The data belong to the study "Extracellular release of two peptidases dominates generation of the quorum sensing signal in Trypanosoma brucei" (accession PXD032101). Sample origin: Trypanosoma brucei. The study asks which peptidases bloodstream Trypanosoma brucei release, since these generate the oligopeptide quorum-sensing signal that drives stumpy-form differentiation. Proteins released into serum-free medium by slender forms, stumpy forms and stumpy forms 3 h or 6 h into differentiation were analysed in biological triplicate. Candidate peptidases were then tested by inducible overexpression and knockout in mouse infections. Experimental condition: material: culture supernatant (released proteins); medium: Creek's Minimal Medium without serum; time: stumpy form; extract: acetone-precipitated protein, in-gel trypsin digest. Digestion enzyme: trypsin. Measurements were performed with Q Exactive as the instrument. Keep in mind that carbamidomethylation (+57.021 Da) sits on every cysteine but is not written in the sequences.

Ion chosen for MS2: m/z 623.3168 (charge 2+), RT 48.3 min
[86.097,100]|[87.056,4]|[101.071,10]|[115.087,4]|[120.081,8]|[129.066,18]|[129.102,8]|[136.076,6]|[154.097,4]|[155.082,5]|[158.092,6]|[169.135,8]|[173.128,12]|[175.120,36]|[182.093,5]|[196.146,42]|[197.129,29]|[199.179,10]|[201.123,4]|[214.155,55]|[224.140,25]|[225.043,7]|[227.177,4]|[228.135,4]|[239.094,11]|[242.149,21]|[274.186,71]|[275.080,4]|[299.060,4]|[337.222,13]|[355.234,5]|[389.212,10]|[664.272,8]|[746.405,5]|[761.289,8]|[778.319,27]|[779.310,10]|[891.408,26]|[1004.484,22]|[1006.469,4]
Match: QIIINCDDVR
Match confidence: very strong
Error: +0.6 ppm; Matched intensity: 70%; Bonds covered: 7 of 9; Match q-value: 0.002; Observed mass: 1244.619 Da
Fragment assignments: [(86.097, "imm L/I"), (87.056, "imm N"), (101.071, "a1"), (158.092, "y1-NH3"), (175.120, "y1"), (199.179, "internal II-CO"), (214.155, "a2"), (224.140, "b2-H2O"), (227.177, "internal II"), (228.135, "internal IN"), (242.149, "b2"), (274.186, "y2"), (275.080, "internal NC"), (337.222, "b3-H2O"), (355.234, "b3"), (389.212, "y3"), (664.272, "y5"), (761.289, "y6-NH3"), (778.319, "y6"), (891.408, "y7"), (1004.484, "y8")]